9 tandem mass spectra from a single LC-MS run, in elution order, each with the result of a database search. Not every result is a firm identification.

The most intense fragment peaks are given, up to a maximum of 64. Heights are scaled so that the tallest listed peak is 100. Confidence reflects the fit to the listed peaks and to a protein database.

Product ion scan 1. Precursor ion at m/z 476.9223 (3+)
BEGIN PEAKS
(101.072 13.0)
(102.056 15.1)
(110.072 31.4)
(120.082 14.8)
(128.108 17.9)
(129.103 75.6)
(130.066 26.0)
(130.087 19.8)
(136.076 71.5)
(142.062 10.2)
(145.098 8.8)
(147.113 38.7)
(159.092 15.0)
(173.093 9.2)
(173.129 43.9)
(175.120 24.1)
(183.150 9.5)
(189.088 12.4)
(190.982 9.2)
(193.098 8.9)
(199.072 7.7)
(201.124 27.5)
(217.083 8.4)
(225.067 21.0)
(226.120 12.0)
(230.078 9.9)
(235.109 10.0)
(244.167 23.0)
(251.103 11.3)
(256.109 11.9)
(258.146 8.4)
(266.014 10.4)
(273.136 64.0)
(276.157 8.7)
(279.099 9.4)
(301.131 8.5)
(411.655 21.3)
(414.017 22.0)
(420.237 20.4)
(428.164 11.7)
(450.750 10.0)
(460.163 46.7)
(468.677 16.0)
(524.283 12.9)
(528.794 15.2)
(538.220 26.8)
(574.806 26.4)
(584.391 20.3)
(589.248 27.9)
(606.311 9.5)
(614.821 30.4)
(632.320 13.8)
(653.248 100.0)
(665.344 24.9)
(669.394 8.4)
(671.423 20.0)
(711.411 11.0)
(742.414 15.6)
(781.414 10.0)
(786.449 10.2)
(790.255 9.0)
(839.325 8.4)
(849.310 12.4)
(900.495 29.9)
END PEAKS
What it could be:
1. VTGDGVNDSPALKR (confidence 99%)
Mods: none | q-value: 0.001 | Residues whose order the peaks leave open: G5-V6, P10-K13
Identified fragments: 175.12 [y1]; 584.39 [y5]; 671.42 [y6]; 786.45 [y7]; 900.50 [y8]; 450.75 [y8^2+]; 528.79 [y10^2+]; 614.82 [y12^2+]; 665.34 [y13^2+]; 201.12 [b2]; 258.15 [b3]; 606.31 [y12-17^2+]; 173.13 [a2]; 230.08 [internal GDG]

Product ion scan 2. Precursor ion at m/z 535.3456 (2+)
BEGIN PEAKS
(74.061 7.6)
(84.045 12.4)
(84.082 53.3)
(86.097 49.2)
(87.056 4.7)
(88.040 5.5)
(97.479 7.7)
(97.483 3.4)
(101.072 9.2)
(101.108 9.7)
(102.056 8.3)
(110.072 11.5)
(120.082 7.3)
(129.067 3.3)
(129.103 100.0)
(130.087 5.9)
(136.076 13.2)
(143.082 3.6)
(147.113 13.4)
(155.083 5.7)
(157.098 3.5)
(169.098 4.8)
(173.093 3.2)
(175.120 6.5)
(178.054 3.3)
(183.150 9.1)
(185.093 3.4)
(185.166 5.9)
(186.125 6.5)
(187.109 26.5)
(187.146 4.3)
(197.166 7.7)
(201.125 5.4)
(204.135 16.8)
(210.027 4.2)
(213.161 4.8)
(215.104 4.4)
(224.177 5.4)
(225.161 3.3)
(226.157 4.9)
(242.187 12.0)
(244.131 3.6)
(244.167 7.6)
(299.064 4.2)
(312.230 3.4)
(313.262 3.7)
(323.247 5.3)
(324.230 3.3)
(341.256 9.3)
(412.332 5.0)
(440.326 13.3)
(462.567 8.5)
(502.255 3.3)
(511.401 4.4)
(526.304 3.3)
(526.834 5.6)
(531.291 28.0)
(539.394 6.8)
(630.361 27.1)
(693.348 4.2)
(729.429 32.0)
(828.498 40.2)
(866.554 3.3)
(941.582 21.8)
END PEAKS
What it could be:
1. KLVVVGGGGVGK (confidence 90%)
Mods: none | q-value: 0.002 | Residues whose order the peaks leave open: G6-V10
Identified fragments: 147.11 [y1]; 204.14 [y2]; 531.29 [y7]; 630.36 [y8]; 729.43 [y9]; 828.50 [y10]; 941.58 [y11]; 242.19 [b2]; 341.26 [b3]; 440.33 [b4]; 539.39 [b5]; 866.55 [b10]; 129.10 [y1-18]; 130.09 [y1-17]; 186.13 [y2-18]; 187.11 [y2-17]; 224.18 [b2-18]; 225.16 [b2-17]; 323.25 [b3-18]; 324.23 [b3-17]; 101.11 [a1]; 313.26 [a3]; 412.33 [a4]; 511.40 [a5]; 526.83 [p-17^2+]; 157.10 [internal VG]; 185.17 [internal LV-28]; 213.16 [internal LV]; 312.23 [internal LVV]; 84.08 [imm K-17]; 86.10 [imm L/I]

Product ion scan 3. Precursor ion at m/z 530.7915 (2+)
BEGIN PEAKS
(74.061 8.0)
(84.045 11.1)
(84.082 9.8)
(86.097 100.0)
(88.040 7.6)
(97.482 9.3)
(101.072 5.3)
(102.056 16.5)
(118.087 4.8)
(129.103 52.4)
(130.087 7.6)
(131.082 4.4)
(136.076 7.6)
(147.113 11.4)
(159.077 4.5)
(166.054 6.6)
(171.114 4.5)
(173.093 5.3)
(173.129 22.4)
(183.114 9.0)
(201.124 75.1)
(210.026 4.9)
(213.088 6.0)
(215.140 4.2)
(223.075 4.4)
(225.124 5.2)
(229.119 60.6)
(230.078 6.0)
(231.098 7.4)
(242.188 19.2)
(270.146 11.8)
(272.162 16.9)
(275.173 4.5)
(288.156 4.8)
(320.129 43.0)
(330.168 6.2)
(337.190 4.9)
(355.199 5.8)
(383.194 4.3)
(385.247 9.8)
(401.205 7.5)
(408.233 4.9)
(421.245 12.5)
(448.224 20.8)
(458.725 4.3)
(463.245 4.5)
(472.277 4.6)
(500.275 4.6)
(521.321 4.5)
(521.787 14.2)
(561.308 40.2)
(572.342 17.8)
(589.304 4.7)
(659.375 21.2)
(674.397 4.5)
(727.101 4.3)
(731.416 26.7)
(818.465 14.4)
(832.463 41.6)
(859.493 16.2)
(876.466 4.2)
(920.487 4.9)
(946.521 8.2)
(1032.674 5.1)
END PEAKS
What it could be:
1. VETGIIKPGM[Oxidation] (confidence 85%)
2. VETGILKPGM[Oxidation] (confidence 10%)
The sequence fits with Ile and with Leu.
Mods: oxidation on M10 | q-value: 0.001 | Residues whose order the peaks leave open: V1-E2
Identified fragments (top candidate): 166.05 [y1]; 223.08 [y2]; 320.13 [y3]; 448.22 [y4]; 561.31 [y5]; 674.40 [y6]; 731.42 [y7]; 832.46 [y8]; 229.12 [b2]; 330.17 [b3]; 500.28 [b5]; 159.08 [y2-64]; 201.12 [a2]; 472.28 [a5]; 521.79 [p-18^2+]; 171.11 [internal GI]; 213.09 [internal ET-18]; 231.10 [internal ET]; 242.19 [internal IK]; 272.16 [internal TGI]; 385.25 [internal TGII]; 401.21 [internal ETGI]; 74.06 [imm T]; 84.05 [imm E-18]; 84.08 [imm K-17]; 86.10 [imm L/I]; 102.06 [imm E]

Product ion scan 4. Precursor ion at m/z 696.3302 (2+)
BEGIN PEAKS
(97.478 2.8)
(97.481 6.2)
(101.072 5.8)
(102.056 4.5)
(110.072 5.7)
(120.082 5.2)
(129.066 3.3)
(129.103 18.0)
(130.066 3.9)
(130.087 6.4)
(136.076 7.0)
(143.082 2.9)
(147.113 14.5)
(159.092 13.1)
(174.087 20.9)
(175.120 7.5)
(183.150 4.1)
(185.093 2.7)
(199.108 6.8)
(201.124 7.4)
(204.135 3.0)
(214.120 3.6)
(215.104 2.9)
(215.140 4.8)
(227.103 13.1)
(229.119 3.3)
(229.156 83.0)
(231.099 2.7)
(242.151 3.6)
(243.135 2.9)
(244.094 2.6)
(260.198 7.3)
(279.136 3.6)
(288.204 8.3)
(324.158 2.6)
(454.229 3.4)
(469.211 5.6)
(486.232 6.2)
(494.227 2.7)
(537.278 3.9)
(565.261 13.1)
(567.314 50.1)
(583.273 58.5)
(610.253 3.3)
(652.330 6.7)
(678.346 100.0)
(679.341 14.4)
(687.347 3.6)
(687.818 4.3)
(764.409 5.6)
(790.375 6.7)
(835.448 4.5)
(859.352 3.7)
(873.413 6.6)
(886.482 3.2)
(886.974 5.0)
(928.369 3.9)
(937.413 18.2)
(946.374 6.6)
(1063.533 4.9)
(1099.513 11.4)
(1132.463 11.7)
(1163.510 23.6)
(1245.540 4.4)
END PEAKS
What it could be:
1. RDVDDEESWIK (confidence 80%)
Identified fragments: 147.11 [y1]; 260.20 [y2]; 486.23 [b4]; 859.35 [b7]; 946.37 [b8]; 1132.46 [b9]; 1245.54 [b10]; 129.10 [y1-18]; 130.09 [y1-17]; 469.21 [b4-17]; 928.37 [b8-18]; 687.82 [p-17^2+]; 102.06 [imm E]; 159.09 [imm W]

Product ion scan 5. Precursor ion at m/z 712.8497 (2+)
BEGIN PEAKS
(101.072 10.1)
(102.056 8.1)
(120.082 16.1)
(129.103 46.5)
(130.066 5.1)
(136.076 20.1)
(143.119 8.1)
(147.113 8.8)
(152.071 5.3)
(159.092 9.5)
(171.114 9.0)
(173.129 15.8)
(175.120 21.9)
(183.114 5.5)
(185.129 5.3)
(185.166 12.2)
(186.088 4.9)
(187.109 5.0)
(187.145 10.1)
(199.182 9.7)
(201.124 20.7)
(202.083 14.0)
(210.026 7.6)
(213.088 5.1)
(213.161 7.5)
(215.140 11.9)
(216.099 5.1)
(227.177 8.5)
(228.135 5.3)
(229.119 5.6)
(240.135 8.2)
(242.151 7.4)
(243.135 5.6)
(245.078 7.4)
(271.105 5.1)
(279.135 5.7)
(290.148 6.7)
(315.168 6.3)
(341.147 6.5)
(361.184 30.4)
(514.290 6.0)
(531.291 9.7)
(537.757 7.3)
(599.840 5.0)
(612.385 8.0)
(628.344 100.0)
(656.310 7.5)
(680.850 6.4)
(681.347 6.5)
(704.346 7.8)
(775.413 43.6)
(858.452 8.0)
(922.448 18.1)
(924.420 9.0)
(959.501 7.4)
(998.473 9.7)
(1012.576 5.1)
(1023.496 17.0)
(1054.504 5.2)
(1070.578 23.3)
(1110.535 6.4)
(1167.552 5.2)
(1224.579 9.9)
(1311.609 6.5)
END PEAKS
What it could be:
1. LSGGSTM[Oxidation]FPGIADR (confidence 99%)
Mods: oxidation on M7 | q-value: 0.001 | Residues whose order the peaks leave open: G10-I11
Identified fragments: 175.12 [y1]; 290.15 [y2]; 361.18 [y3]; 531.29 [y5]; 628.34 [y6]; 775.41 [y7]; 922.45 [y8]; 1023.50 [y9]; 1110.54 [y10]; 1167.55 [y11]; 1224.58 [y12]; 1311.61 [y13]; 656.31 [y13^2+]; 201.12 [b2]; 315.17 [b4]; 858.45 [y8-64]; 959.50 [y9-64]; 183.11 [b2-18]; 240.14 [b3-18]; 173.13 [a2]; 680.85 [p-64^2+]; 143.12 [internal GI-28]; 171.11 [internal GI]; 185.13 [internal IA]; 202.08 [internal SGG]; 242.15 [internal GIA]; 120.08 [imm F]; 681.35 [p-64^2+ M+1]

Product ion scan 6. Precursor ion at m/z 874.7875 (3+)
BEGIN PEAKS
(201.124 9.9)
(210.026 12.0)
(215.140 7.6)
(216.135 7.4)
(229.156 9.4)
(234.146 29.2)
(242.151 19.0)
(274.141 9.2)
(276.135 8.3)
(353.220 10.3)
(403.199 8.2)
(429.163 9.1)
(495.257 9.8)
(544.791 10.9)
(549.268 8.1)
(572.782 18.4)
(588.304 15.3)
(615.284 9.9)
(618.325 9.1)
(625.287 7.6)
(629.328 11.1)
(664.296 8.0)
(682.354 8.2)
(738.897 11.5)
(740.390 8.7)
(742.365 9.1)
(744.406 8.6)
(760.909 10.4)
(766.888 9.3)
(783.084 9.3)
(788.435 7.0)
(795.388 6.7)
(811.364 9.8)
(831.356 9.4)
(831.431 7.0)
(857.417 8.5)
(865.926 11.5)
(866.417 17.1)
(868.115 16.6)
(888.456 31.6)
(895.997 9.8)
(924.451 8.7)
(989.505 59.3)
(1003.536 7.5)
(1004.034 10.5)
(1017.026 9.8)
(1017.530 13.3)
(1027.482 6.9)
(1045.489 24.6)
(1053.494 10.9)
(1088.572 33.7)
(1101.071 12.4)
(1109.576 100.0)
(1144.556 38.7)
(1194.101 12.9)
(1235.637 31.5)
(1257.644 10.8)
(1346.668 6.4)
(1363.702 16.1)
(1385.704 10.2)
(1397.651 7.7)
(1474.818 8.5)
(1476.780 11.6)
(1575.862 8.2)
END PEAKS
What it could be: unknown

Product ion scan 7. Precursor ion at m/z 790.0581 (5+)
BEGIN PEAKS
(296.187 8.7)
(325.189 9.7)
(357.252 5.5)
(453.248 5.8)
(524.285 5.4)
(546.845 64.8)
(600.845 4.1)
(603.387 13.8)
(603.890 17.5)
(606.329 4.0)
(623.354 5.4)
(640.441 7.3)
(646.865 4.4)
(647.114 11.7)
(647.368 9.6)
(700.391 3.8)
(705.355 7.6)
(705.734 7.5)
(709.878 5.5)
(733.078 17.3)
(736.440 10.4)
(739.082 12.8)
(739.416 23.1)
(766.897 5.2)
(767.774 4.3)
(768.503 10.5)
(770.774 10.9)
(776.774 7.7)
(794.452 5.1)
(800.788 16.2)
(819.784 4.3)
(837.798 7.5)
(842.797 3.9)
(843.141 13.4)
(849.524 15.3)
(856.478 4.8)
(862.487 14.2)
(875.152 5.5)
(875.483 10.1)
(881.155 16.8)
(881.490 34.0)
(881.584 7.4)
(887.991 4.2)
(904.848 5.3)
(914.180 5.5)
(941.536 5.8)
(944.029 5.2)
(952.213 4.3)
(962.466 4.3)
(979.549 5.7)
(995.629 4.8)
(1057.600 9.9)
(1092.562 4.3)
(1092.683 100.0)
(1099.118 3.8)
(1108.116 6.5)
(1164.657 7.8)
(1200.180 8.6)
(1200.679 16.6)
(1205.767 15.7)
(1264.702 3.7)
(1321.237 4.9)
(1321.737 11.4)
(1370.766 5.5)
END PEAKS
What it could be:
1. HLQLAVRNDEELNKLLAGVTIAQGGVLPNIQAVLLPK picked at isotope +1 (confidence 50%)
2. HLQLAVRNDEELNKLLAGVTIAQ[Deamidated]GGVLPNIQAVLLPK (confidence 35%)
Deamidation and a 13C precursor both add about 1 Da.
Identified fragments (top candidate): 357.25 [y3]; 640.44 [y6]; 768.50 [y7]; 881.58 [y8]; 995.63 [y9]; 1092.68 [y10]; 546.85 [y10^2+]; 1205.77 [y11]; 603.39 [y11^2+]; 524.29 [b9^2+]; 709.88 [b12^2+]; 766.90 [b13^2+]; 944.03 [b16^2+]; 979.55 [b17^2+]; 1057.60 [b19^2+]; 1108.12 [b20^2+]; 739.08 [b20^3+]; 1164.66 [b21^2+]; 776.77 [b21^3+]; 1200.18 [b22^2+]; 843.14 [b23^3+]; 1321.24 [b25^2+]; 881.16 [b25^3+]; 1370.77 [b26^2+]; 914.18 [b26^3+]; 1099.12 [b20-18^2+]; 325.19 [internal LPN]; 453.25 [internal PNIQ]; 623.35 [internal PNIQAV]; 603.89 [y11^2+ M+1]; 739.42 [b20^3+ M+1]; 881.49 [b25^3+ M+1]; 1200.68 [b22^2+ M+1]; 1321.74 [b25^2+ M+1]

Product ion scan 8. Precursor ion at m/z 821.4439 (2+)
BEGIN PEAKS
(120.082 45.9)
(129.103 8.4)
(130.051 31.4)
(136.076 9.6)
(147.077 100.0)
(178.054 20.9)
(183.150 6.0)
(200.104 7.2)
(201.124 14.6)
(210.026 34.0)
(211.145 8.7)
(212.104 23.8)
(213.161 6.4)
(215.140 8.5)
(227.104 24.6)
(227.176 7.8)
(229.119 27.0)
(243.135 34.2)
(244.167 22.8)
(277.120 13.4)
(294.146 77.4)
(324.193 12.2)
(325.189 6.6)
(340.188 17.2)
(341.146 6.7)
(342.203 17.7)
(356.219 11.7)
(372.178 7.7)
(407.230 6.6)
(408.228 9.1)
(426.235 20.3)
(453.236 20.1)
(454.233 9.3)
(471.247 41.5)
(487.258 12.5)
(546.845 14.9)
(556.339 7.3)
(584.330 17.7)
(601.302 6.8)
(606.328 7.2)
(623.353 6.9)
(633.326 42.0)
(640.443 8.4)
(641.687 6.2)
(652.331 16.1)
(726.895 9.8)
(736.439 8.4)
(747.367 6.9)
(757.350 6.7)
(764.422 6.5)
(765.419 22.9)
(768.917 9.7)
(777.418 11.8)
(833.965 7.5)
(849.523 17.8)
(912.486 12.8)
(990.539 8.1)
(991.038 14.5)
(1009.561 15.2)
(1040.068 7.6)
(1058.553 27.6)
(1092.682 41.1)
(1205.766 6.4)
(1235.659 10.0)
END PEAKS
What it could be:
1. EVIELPLTNPELFQ (confidence 99%)
Mods: none | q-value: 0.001 | Residues whose order the peaks leave open: E1-V2, P6-T8, P10-E11
Identified fragments: 147.08 [y1]; 294.15 [y2]; 407.23 [y3]; 633.33 [y5]; 747.37 [y6]; 1058.55 [y9]; 229.12 [b2]; 342.20 [b3]; 471.25 [b4]; 584.33 [b5]; 1009.56 [b9]; 1235.66 [b11]; 130.05 [y1-17]; 277.12 [y2-17]; 324.19 [b3-18]; 453.24 [b4-18]; 201.12 [a2]; 556.34 [a5]; 183.15 [internal LP-28]; 211.15 [internal LP]; 212.10 [internal NP]; 213.16 [internal VI]; 215.14 [internal LT]; 227.10 [internal PE]; 243.14 [internal IE]; 340.19 [internal ELP]; 341.15 [internal NPE]; 356.22 [internal IEL]; 426.24 [internal PLTN]; 454.23 [internal NPEL]; 487.26 [internal PELF]; 652.33 [internal PLTNPE]; 120.08 [imm F]

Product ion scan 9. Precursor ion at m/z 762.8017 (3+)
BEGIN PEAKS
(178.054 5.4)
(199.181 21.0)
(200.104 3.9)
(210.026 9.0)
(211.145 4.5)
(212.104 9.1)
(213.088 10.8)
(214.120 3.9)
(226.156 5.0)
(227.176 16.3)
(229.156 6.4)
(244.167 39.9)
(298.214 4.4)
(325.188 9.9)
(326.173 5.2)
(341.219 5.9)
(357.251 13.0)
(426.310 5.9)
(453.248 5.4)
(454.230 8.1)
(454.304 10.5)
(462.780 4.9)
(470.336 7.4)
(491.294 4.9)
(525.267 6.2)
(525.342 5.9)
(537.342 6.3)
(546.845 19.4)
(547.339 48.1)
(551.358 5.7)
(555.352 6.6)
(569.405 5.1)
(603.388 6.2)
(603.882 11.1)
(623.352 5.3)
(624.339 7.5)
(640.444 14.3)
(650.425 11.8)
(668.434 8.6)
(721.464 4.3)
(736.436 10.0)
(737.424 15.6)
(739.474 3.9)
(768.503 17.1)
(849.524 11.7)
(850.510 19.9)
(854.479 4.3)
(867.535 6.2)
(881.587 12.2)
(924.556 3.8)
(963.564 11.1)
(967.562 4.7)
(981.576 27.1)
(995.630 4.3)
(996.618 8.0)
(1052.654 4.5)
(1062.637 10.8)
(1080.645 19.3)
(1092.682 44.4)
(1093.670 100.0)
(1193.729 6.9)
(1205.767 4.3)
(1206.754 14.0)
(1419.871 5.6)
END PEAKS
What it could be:
1. LLAGVTIAQGGVLPN[Deamidated]IQAVLLPK (confidence 95%)
Mods: deamidation on N15 | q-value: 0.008 | Residues whose order the peaks leave open: G4-V5, P22-K23
Identified fragments: 244.17 [y2]; 357.25 [y3]; 470.34 [y4]; 569.41 [y5]; 640.44 [y6]; 768.50 [y7]; 881.59 [y8]; 996.62 [y9]; 1093.67 [y10]; 547.34 [y10^2+]; 1206.75 [y11]; 603.88 [y11^2+]; 1419.87 [y14]; 227.18 [b2]; 298.21 [b3]; 454.30 [b5]; 555.35 [b6]; 668.43 [b7]; 739.47 [b8]; 867.54 [b9]; 924.56 [b10]; 981.58 [b11]; 1080.65 [b12]; 1193.73 [b13]; 226.16 [y2-18]; 537.34 [b6-18]; 650.43 [b7-18]; 721.46 [b8-18]; 849.52 [b9-18]; 850.51 [b9-17]; 963.56 [b11-18]; 1062.64 [b12-18]; 199.18 [a2]; 426.31 [a5]; 1052.65 [a12]; 200.10 [internal AQ]; 211.15 [internal LP]; 213.09 [internal PN[Deamidated]]; 214.12 [internal GGV]; 326.17 [internal LPN[Deamidated]]; 341.22 [internal LAGV]; 454.23 [internal PN[Deamidated]IQ]; 525.27 [internal PN[Deamidated]IQA]; 624.34 [internal PN[Deamidated]IQAV]

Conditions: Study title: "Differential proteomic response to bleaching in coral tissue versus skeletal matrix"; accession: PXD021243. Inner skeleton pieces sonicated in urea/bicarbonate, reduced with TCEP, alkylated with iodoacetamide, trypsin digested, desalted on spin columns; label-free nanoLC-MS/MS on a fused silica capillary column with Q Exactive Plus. Experimental condition: organism: Montipora capitata; material: skeletal matrix; treatment: non-bleached. The proteins underwent trypsin digestion. Fragmented using HCD.